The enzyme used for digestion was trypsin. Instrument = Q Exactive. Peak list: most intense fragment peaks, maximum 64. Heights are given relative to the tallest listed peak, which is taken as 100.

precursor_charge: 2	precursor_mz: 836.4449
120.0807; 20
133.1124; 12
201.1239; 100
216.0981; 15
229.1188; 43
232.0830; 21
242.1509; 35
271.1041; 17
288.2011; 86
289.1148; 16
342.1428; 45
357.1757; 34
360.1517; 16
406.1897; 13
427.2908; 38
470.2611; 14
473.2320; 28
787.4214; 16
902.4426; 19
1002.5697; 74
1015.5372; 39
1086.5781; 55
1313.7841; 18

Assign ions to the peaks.
y2 +IR at 288.2011, y7 at 787.4214, y8 +D at 902.4426, y9 +I at 1015.5372, y10 +A at 1086.5781, b3 +SNS at 289.1148, b4 +A at 360.1517, b5 +I at 473.2320, b3-H2O at 271.1041, b4-H2O at 342.1428, int ID-CO at 201.1239, int ID at 229.1188

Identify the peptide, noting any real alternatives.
{"SNSAILAIDEALADIR": "90%"}

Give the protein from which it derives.
Replication-associated recombination protein A (rarA, O34528), residues 329 to 344.

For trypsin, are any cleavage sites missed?
Missed cleavages: none.